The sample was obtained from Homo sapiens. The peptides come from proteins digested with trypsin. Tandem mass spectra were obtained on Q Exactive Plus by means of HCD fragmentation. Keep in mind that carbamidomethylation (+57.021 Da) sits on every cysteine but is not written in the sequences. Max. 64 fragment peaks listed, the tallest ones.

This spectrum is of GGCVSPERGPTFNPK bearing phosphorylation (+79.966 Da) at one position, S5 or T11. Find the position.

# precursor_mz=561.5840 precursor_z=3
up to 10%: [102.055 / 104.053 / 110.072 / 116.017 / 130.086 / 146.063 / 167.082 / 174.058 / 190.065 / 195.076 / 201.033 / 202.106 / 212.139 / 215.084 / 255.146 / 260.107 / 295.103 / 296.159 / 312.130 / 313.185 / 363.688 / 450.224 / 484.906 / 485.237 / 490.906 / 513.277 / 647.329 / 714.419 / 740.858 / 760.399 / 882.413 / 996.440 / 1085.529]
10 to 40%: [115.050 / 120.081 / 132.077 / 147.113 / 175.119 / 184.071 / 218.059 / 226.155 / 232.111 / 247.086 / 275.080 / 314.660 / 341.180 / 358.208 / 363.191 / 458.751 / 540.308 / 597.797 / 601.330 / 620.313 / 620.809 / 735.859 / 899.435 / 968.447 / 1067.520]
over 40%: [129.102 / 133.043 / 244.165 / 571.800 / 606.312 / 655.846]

Take y8++ at 458.751, y10++ at 571.800 and y7+ at 760.399: this evidence fits S5 and not T11. The modification sits at S5, so the peptide is GGCVS[+79.9663]PERGPTFNPK.

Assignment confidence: confident
Annotated peaks: 147.113 y1+; 244.165 y2+; 358.208 y3+; 760.399 y7+; 458.751 y8++; 571.800 y10++; 115.050 b2+; 275.080 b3+; 129.102 y1-H2O+; 130.086 y1-NH3+; 226.155 y2-H2O+; 341.180 y3-NH3+; 606.312 y11-H3PO4++; 655.846 y12-H3PO4++; 735.859 y13-H3PO4++; 247.086 a3+; 190.065 int GC-CO; 218.059 int GC; 232.111 int CV-CO; 260.107 int CV; 102.055 imm E; 120.081 imm F; 133.043 imm C(cam)